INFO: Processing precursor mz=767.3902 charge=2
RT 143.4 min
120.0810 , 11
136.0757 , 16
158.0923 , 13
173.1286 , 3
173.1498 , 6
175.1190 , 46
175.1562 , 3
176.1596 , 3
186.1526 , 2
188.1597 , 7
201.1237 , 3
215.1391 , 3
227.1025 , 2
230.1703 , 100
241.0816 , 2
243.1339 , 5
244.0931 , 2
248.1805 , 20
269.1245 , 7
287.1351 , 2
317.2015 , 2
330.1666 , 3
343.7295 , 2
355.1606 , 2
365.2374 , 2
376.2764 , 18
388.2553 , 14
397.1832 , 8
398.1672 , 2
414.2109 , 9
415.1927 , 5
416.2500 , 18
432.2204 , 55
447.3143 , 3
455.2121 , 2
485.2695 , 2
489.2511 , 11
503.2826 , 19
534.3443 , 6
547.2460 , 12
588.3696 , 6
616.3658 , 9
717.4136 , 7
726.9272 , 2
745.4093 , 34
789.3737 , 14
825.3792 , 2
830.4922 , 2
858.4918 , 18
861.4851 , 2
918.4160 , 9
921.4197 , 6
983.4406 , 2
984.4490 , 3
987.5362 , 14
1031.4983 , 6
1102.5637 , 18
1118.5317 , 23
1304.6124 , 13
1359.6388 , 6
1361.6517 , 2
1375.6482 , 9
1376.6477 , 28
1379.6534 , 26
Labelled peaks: {"y1": 175.1190, "y3": 432.2204, "y4": 547.2460, "y6": 789.3737, "y7": 918.4160, "y8": 1031.4983, "y9": 1118.5317, "b1": 416.2500, "b2": 503.2826, "b3": 616.3658, "b4": 745.4093, "b5": 858.4918, "b6": 987.5362, "b7": 1102.5637, "y1-NH3": 158.0923, "y2-NH3": 287.1351, "y3-H2O": 414.2109, "y3-NH3": 415.1927, "b2-H2O": 485.2695, "a1": 388.2553, "a3": 588.3696, "a4": 717.4136, "a5": 830.4922, "internal-SL-CO": 173.1286, "internal-SL": 201.1237, "internal-LE-CO": 215.1391, "internal-LE": 243.1339, "internal-DQ": 244.0931, "internal-SLE": 330.1666, "intact tag": 230.1703}
Peptide call: (tmt)-WSLELEDQER, 99%
Mods: a TMT 6/10/11-plex tag on the N-terminus
Formula: C64[13C]4H105N16[15N]O23
Calculated mass: 1532.7674 Da
Precursor error: -1.0 ppm
Share of listed intensity explained: 66%
Backbone bonds with an ion: 8 of 9
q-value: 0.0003
Source protein: Nuclear pore glycoprotein p62 (NUP62, P37198)
Organism: Homo sapiens
Neutral mass: 1532.766 Da
Order not fixed by the main ion series: Q8-E9

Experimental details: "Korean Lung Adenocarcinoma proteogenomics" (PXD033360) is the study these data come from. Source organism: Homo sapiens. Sample details: material: lung tissue; clinical group: never-smoker lung adenocarcinoma without EGFR or ALK alteration; extract: tryptic peptides, high-pH reversed-phase fraction, global proteome; fraction: 6. Digestion: trypsin. Instrument: Q Exactive, HCD.